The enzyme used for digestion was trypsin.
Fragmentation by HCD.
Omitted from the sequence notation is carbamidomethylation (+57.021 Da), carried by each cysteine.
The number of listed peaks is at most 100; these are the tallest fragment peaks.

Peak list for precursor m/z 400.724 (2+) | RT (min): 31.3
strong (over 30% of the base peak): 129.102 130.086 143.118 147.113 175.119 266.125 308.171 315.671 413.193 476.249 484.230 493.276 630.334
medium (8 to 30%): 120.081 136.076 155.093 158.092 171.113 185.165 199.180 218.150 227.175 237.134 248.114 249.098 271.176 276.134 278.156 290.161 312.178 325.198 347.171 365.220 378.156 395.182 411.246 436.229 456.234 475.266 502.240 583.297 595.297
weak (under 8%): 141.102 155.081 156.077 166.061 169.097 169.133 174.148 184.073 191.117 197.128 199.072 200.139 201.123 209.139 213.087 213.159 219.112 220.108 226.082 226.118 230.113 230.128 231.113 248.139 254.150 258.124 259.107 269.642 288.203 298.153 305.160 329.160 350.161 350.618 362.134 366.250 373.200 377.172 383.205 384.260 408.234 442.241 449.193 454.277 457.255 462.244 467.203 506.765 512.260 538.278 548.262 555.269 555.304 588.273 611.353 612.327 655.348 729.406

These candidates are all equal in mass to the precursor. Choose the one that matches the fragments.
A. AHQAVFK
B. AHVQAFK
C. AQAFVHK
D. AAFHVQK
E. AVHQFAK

E, peptide AVHQFAK.

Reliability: 0.99
Interpreted peaks:
mz,ion
143.118,a2+
315.671,y5++
129.102,y1-H2O+
266.125,int(HQ)
630.334,y5+
147.113,y1+
130.086,y1-NH3+
308.171,b3+
484.230,int(HQFA)
413.193,int(HQF)
493.276,y4+
476.249,y4-NH3+
365.220,y3+
436.229,b4+
218.150,y2+
583.297,b5+
475.266,y4-H2O+
290.161,b3-H2O+
347.171,int(QFA)
237.134,int(VH)
171.113,b2+
120.081,immonium F
276.134,int(QF)
248.139,int(QF-CO)
200.139,y2-H2O+
191.117,int(FA-CO)
555.304,a5+
512.260,int(VHQF)
201.123,y2-NH3+
408.234,a4+
729.406,y6+
209.139,int(VH-CO)
219.112,int(FA)